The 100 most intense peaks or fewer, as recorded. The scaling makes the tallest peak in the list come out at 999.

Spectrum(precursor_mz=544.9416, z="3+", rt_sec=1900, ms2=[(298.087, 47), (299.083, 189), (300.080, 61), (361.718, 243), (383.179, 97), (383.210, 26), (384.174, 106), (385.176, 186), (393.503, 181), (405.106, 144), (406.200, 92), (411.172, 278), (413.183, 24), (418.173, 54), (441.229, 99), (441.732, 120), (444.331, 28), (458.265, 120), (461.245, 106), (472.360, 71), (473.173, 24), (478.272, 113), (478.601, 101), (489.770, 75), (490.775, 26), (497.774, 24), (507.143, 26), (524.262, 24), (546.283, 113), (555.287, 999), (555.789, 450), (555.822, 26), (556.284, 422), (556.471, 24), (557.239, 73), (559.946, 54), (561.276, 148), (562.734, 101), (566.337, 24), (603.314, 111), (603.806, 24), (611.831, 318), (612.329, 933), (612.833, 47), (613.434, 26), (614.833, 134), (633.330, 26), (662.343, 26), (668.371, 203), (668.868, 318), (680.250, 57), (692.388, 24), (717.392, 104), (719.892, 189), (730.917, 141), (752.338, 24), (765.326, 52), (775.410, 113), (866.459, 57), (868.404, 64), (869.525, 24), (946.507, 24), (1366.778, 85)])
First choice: C[Pyro-carbamidomethyl]GPLIDLC[Carbamidomethyl]RGPHVR
P(correct): 40%
Observed mass: 1631.803 Da
Ions assigned: 441.229 = y7(2+), 497.774 = y8(2+), 555.287 = y9(2+), 611.831 = y10(2+), 668.371 = y11(2+), 298.087 = b3, 411.172 = b4, 524.262 = b5, 603.314 = y10-17(2+), 383.179 = a4, 555.789 = y9(2+)+i, 668.868 = y11(2+)+i

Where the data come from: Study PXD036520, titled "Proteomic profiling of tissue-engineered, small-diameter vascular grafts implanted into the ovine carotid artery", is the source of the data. Sample origin: Ovis aries. Protein digestion was performed with trypsin. Mass spectrometer: timsTOF Pro.